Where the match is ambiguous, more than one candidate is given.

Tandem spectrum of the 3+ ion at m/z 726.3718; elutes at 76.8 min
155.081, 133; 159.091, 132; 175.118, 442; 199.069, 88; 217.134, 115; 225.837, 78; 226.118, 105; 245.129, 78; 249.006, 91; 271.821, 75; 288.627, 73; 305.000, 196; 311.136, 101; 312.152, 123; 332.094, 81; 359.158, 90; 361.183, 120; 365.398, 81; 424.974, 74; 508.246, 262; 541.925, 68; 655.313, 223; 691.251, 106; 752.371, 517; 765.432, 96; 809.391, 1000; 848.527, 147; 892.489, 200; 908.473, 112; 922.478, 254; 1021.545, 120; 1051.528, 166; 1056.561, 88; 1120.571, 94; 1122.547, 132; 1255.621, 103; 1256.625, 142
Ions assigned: 155.08 GP internal, 175.12 y1, 217.13 PF-CO internal, 226.12 b2-H2O, 245.13 PF internal, 359.16 b3, 361.18 y3, 508.25 y4, 655.31 y5, 752.37 y6, 809.39 y7, 908.47 b8, 922.48 y8, 1051.53 y9, 1122.55 y10, 1255.62 b11, 1256.63 b11 13C
Candidate: DKDVVHTLFAEIGPFFADR, 99%
PTMs: none
Molecular formula: C101H149N25O29
Theoretical neutral mass: 2176.0953 Da
Error: -0.8 ppm
Explained intensity: 65%
Bond coverage: 11 of 18
From protein: Large ribosomal subunit protein bL17 (rplQ, P9WHD3)
Order not shown by the fragments: D1-D3, V4-L8, A17-D18

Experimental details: The biological source of the sample is Mycobacterium tuberculosis. Recorded for this sample: material: cells; medium: Middlebrook 7H9 with OADC; extract: whole-cell lysate, in-gel trypsin digest. The sample was digested using trypsin. Instrument for these spectra: Q Exactive.